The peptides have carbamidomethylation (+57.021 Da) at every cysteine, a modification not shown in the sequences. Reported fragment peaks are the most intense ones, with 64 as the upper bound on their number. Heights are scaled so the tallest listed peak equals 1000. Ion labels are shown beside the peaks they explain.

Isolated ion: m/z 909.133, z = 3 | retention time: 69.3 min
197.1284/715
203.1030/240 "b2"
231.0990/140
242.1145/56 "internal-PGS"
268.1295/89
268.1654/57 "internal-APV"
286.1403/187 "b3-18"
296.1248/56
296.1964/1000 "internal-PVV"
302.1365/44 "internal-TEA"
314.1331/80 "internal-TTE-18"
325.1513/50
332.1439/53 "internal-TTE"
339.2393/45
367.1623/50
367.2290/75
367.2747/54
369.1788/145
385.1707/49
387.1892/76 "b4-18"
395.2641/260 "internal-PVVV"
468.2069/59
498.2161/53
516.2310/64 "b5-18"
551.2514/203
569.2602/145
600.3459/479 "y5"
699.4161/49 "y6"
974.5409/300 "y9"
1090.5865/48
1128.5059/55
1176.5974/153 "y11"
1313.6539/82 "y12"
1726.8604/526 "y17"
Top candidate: TTTTEAPVVVPGSTAHSDGAFVPVQTR, 90%
Molecular formula: C118H189N33O41
Theoretical neutral mass: 2724.3719 Da
Backbone bonds with an ion: 7 of 26
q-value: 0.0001

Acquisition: Organism of origin: Microbacterium sp. LEw-1055. Experimental condition: strain: Viu22. Protease for the digest: trypsin. Which instrument? Q Exactive HF.